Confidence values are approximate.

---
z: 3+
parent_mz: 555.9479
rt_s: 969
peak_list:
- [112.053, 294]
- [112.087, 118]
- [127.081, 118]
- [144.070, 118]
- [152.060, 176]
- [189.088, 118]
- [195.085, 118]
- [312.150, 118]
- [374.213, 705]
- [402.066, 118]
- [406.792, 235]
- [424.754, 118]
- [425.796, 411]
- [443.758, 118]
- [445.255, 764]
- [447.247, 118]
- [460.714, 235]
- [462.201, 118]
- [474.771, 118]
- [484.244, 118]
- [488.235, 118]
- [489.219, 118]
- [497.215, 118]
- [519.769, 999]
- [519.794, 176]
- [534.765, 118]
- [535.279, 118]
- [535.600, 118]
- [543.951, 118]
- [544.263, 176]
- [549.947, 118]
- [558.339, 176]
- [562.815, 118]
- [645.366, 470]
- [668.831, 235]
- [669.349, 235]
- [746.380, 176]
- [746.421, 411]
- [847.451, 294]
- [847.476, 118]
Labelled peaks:
374.21  y(4)
445.26  y(5)
558.34  y(6)
645.37  y(7)
746.42  y(8)
847.45  y(9)
668.83  y(14)²⁺
460.71  b(9)²⁺
746.38  b(16)²⁺
484.24  y(10)-NH3²⁺
534.77  y(11)-NH3²⁺
562.82  y(12)-H2O²⁺
312.15  b(3)-H2O
189.09  a(2)
549.95  parent-H2O³⁺
195.09  internal GH
112.09  imm(R-NH3)
Top hit: DTIGHGTHTTSIAAGAR
Confidence: almost certain, 99%
PTMs: none
Monoisotopic mass: 1664.8230 Da
Mass error: -0.7 ppm
Share of listed intensity explained: 50%
Bonds covered: 8 of 16
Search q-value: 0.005
Measured neutral mass: 1664.822 Da
Order not shown by the fragments: D1-I3, G4-H8, A14-A16

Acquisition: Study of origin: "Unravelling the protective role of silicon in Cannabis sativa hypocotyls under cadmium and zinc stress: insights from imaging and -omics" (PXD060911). The biological source of the sample is Cannabis sativa. Conditions of this sample: material: hypocotyl; treatment: control. Peptides were produced with trypsin as the protease. The instrument was TripleTOF 6600, and the fragmentation method was CID.